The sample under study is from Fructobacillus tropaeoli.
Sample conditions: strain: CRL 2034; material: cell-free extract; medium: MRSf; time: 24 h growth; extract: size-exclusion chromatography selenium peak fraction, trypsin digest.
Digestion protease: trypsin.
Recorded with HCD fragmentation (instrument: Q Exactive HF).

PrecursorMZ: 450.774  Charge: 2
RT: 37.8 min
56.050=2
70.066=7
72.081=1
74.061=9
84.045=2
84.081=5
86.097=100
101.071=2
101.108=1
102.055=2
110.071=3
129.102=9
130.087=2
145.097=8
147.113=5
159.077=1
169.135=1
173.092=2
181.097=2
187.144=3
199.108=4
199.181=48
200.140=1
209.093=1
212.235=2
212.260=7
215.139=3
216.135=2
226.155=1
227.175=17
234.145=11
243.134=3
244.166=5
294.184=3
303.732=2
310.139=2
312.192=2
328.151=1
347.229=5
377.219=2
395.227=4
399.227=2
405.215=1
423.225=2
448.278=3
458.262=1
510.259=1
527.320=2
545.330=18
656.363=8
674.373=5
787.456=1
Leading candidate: LLEPTISK - very high
Molecular formula: C41H73N9O13
Calculated mass: 899.5328 Da
Intensity explained: 85%
Bonds covered: 7 of 7
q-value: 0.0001
Protein match: Inosine-uridine nucleoside N-ribohydrolase (URH1) (FTRO_0080250, A0A3F3H2G3)
Location: 288-295
Observed mass: 899.533 Da
Fragment matches: 147.113 (y1) | 234.145 (y2) | 347.229 (y3) | 448.278 (y4) | 545.330 (y5) | 674.373 (y6) | 787.456 (y7) | 227.175 (b2) | 129.102 (y1-H2O) | 130.087 (y1-NH3) | 216.135 (y2-H2O) | 527.320 (y5-H2O) | 656.363 (y6-H2O) | 199.181 (a2) | 181.097 (internal-PT-H2O) | 187.144 (internal-TI-CO) | 199.108 (internal-PT) | 215.139 (internal-TI) | 243.134 (internal-LE) | 294.184 (internal-PTI-H2O) | 310.139 (internal-EPT-H2O) | 312.192 (internal-PTI) | 328.151 (internal-EPT) | 399.227 (internal-PTIS) | 70.066 (imm. P) | 74.061 (imm. T) | 84.045 (imm. E-H2O) | 84.081 (imm. K-NH3) | 86.097 (imm. L/I) | 101.108 (imm. K) | 102.055 (imm. E)